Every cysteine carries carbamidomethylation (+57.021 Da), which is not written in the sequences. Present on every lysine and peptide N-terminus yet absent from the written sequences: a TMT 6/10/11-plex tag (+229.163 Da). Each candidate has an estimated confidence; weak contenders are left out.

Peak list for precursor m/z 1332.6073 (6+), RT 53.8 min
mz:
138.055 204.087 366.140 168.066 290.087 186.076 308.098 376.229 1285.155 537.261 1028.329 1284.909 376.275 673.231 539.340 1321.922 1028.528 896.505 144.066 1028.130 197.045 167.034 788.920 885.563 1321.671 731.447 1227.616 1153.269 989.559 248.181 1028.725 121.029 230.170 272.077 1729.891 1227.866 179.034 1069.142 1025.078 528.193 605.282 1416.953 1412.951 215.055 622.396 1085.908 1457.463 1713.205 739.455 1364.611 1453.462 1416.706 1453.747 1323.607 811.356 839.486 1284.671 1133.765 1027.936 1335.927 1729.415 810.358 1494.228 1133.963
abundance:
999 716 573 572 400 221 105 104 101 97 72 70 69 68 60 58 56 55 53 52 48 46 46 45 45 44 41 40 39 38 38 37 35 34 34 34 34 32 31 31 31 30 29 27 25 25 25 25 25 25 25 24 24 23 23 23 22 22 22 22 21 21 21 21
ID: unassigned

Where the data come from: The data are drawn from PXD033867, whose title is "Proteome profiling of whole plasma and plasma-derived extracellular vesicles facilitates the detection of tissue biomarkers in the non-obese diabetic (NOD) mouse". Sampled organism(s): Mus musculus. Recorded for this sample: strain: NOD; fraction: HiRIEF fraction 01. The digest was prepared with trypsin. Instrument: Q Exactive HF; fragmentation: HCD.